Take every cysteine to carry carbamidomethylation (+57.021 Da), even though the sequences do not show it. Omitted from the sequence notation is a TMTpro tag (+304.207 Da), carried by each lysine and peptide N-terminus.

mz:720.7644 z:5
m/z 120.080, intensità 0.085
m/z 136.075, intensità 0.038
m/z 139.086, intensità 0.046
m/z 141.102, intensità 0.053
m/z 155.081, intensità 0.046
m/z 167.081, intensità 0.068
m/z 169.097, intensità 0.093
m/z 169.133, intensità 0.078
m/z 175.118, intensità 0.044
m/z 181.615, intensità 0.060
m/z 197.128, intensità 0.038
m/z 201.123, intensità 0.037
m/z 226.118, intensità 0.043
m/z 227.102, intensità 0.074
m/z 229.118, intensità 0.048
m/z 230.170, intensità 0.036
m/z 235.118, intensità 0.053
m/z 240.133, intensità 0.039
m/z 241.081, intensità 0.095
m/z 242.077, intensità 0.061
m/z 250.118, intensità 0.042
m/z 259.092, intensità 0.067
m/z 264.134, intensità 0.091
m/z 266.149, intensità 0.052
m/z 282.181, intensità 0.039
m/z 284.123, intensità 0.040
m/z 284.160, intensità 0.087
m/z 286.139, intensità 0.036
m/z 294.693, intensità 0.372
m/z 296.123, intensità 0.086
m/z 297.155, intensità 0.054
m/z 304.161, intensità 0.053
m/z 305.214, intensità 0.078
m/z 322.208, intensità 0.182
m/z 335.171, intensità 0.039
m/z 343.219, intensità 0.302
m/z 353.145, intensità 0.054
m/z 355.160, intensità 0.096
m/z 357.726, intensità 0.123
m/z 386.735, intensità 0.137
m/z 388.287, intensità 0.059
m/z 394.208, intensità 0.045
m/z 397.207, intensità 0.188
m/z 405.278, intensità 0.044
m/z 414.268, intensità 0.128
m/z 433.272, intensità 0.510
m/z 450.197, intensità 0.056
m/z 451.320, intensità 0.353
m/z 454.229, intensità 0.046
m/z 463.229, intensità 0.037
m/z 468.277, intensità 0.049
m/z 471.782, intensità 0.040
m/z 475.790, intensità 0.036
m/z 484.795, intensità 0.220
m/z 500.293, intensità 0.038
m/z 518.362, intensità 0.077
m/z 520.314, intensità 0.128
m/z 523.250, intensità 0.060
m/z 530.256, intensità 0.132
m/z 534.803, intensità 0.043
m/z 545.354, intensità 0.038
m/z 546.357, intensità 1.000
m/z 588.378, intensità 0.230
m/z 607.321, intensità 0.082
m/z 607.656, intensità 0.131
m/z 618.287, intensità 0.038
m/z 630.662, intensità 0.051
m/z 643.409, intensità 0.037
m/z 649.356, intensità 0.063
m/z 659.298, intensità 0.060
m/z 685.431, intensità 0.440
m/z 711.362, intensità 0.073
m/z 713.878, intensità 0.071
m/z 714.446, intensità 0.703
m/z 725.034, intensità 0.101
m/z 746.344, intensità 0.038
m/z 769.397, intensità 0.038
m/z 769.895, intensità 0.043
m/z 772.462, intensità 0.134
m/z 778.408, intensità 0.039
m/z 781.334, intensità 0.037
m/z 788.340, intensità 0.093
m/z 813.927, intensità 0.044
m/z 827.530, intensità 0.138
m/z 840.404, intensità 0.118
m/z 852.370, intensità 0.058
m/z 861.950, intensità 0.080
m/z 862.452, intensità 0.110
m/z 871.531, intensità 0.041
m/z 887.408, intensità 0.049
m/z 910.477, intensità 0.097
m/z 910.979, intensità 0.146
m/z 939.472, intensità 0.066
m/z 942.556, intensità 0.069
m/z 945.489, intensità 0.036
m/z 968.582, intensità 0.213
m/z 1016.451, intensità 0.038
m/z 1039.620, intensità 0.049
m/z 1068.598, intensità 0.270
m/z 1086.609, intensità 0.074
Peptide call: QLPALDGSLMGPES(ph)PPAQEEEAPVSPHK (0.70); alternatively QLPALDGS(ph)LMGPESPPAQEEEAPVSPHK (0.30)
From protein: Protein KRI1 homolog (KRI1, Q8N9T8)
Species: Homo sapiens
Measured neutral mass: 3598.786 Da
Explained peaks (top candidate): internal PA-CO at 141.102; internal GP at 155.081; internal PA at 169.097; internal PV-CO at 169.133; internal PV at 197.128; internal SL at 201.123; internal PE at 227.102; internal LD at 229.118; internal PH at 235.118; internal EE-H2O at 241.081; internal EE at 259.092; internal PPA at 266.149; internal LPA at 282.181; internal GPE at 284.123; internal PVS at 284.160; internal LDG at 286.139; y_2^2 at 294.693; internal PAQ at 297.155; intact tag at 305.214; y_3^2 at 343.219; y_4^2 at 386.735; internal PPAQ at 394.208; internal PALD at 397.207; a_1 at 405.278; b_1 at 433.272; y_1 at 451.320; internal PALDG at 454.229; y_6-H2O^2 at 475.790; y_6^2 at 484.795; a_2 at 518.362; y_7^2 at 520.314; internal PPAQE at 523.250; b_2 at 546.357; y_2 at 588.378; y_14^3 at 607.321; y_14^3 13C at 607.656; b_3 at 643.409; y_9^2 at 649.356; y_3 at 685.431; y_10^2 at 713.878; b_4 at 714.446; y_11-NH3^2 at 769.397; y_11-NH3^2 13C at 769.895; y_4 at 772.462; b_5 at 827.530; y_13^2 at 861.950; y_13^2 13C at 862.452; y_5 at 871.531; y_14^2 at 910.477; y_14^2 13C at 910.979; b_6 at 942.556; y_6 at 968.582; y_7 at 1039.620; b_8-H2O at 1068.598; b_8 at 1086.609

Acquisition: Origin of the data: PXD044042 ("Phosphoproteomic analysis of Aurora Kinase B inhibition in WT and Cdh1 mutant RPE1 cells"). The sample material stems from Homo sapiens. The digesting enzyme was trypsin. Instrument: Orbitrap Eclipse; fragmentation: HCD.